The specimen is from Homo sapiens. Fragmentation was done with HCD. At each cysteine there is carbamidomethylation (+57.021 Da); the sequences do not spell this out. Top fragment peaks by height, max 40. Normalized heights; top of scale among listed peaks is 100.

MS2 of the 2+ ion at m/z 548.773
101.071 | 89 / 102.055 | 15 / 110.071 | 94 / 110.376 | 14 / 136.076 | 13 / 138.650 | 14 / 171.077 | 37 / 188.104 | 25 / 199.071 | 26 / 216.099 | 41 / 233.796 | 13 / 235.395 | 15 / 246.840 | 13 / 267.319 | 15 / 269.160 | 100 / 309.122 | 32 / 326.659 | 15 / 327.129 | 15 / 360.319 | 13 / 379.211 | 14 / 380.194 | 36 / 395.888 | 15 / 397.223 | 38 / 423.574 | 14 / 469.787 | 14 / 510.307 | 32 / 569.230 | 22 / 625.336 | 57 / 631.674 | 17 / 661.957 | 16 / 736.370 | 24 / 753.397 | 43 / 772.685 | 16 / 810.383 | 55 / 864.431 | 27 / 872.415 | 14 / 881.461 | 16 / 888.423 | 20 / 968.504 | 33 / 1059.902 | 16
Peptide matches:
#1 QSQQDLQHL: 0.99
Modifications: none; Explained intensity: 69%; Bond coverage: 7 of 8; Protein: Trichohyalin (TCHH, Q07283); Species: Homo sapiens; Residues the ladder does not order: H8-L9
Annotated peaks:
  269.160 y(2)
  110.071 immonium H
  101.071 a(1)
  625.336 y(5)
  810.383 b(7)-H2O
  753.397 y(6)
  216.099 b(2)
  397.223 y(3)
  380.194 y(3)-NH3
  968.504 y(8)
  510.307 y(4)
  864.431 y(7)-NH3
  199.071 b(2)-NH3
  188.104 a(2)
  736.370 y(6)-NH3
  569.230 b(5)-H2O
  881.461 y(7)
  327.129 b(3)-NH3
  379.211 y(3)-H2O